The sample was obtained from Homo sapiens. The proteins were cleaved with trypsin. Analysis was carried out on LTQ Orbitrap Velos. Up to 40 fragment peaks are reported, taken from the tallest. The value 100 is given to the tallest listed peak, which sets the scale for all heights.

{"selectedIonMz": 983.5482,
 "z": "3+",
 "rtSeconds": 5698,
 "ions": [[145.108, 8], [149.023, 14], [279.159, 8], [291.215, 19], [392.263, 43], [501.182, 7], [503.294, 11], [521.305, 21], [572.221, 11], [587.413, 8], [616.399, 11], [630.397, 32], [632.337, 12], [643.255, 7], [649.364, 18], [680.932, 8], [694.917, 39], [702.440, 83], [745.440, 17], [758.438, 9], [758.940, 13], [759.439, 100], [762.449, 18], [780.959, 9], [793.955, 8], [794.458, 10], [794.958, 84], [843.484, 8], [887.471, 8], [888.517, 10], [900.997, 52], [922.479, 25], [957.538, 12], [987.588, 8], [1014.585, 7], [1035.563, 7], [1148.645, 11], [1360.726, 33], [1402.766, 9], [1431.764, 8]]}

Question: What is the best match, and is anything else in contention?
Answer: [iTRAQ4plex]-K[iTRAQ4plex]GLDWVK[iTRAQ4plex]EEAPDILC[Carbamidomethyl]LQETK[iTRAQ4plex] (confidence 99%)

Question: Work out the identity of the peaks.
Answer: 145.108 is cleaved tag, 291.215 is y1, 392.263 is y2, 503.294 is y3-H2O, 521.305 is y3, 587.413 is b3, 630.397 is b7²⁺, 632.337 is y9²⁺, 649.364 is y4, 694.917 is b8²⁺, 702.440 is b4, 759.439 is b9²⁺, 762.449 is y5, 794.958 is b10²⁺, 843.484 is b11²⁺, 888.517 is b5, 900.997 is b12²⁺, 922.479 is y6, 957.538 is b13²⁺, 987.588 is b6, 1035.563 is y7, 1148.645 is y8, 1360.726 is y10, 1431.764 is y11